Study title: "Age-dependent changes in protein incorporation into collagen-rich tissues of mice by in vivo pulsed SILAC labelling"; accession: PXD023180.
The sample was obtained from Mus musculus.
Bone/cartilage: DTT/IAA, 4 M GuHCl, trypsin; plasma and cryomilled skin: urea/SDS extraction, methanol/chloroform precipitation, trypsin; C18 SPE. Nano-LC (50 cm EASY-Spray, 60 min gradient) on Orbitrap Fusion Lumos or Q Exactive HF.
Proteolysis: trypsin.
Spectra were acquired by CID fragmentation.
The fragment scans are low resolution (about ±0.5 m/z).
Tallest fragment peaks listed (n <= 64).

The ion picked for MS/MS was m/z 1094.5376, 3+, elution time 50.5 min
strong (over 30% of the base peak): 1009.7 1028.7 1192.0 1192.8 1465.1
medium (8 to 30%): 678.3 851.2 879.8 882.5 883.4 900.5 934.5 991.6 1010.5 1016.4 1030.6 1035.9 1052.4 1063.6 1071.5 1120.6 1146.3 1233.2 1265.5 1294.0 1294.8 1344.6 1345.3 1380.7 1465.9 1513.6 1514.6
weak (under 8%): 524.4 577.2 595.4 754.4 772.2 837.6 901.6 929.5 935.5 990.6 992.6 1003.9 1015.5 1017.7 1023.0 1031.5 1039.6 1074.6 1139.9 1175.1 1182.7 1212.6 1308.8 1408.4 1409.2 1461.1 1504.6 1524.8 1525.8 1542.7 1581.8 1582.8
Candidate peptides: {"GAAGPP[Oxidation]GATGFP[Oxidation]GAAGRVGP[Oxidation]P[Oxidation]GPSGNAGPP[Oxidation]GPP[Oxidation]GPVGK": "unlikely"}
Precursor neutral mass: 3280.591 Da
Matched peaks: 837.6 [y9] | 934.5 [y10] | 991.6 [y11] | 851.2 [y19^2] | 879.8 [y20^2] | 1035.9 [y23^2] | 1071.5 [y24^2] | 1192.0 [y27^2] | 1265.5 [y28^2] | 1294.0 [y29^2] | 1344.6 [y30^2] | 1408.4 [y32^2] | 1465.1 [y33^2] | 1513.6 [y34^2] | 524.4 [b7] | 595.4 [b8] | 900.5 [b11] | 1212.6 [b15] | 1524.8 [b18] | 1581.8 [b19] | 1146.3 [b27^2] | 1182.7 [y27-H2O^2] | 577.2 [b8-H2O] | 678.3 [b9-H2O] | 882.5 [b11-H2O] | 1016.4 [b24-H2O^2 or b24-NH3^2] | 883.4 [b11-H2O isotope] | 901.6 [b11 isotope] | 935.5 [y10 isotope] | 992.6 [y11 isotope] | 1525.8 [b18 isotope] | 1582.8 [b19 isotope]